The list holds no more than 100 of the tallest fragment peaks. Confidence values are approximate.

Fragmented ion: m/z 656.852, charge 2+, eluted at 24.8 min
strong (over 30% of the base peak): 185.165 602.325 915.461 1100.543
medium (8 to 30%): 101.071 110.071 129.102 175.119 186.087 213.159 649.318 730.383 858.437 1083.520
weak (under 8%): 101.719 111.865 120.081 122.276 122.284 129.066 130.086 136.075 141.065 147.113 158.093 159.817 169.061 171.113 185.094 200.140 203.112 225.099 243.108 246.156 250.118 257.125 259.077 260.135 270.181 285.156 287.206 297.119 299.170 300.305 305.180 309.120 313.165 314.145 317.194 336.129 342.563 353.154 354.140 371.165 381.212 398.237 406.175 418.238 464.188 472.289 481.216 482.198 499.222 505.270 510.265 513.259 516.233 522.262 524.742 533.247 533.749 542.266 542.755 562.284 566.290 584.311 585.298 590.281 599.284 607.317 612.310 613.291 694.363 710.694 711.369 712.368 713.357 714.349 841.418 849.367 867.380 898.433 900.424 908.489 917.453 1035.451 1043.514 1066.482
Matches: {"VIGQGQQPSTAAR": "high, 99%"}
Modified residues: none
Matched intensity: 73%
Backbone bonds with an ion: 12 of 12
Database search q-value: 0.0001
From protein: Cytochrome P450 2J2 (CYP2J2, P51589)
Organism: Homo sapiens
Observed mass: 1311.689 Da
Order taken from the database: none
Annotation:
602.325 y6
185.165 a2
1100.543 y11
915.461 y9
730.383 y7
213.159 b2
186.087 GQ internal
175.119 y1
858.437 y8
101.071 immonium Q
1083.520 y11-NH3
314.145 QGQ internal
317.194 y3
713.357 y7-NH3
513.259 y10-H2O 2+
1043.514 y10
246.156 y2
505.270 y5
898.433 y9-NH3
299.170 IGQ internal
418.238 y4
270.181 b3
542.266 y11-NH3 2+
243.108 GQG internal
371.165 GQGQ internal
158.093 y1-NH3
171.113 IG internal
381.212 b4-NH3
712.368 y7-H2O
585.298 y6-NH3
584.311 y6-H2O
522.262 y10 2+
566.290 b6-NH3
841.418 y8-NH3
398.237 b4
607.317 y12 2+
257.125 QQ internal

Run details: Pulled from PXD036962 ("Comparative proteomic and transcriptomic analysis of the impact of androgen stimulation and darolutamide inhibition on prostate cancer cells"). The material is from Homo sapiens. Conditions of this sample: strain: VCaP; material: prostate cancer cell line. Digestion was done with trypsin. Spectra from Q Exactive Plus, fragmentation method HCD.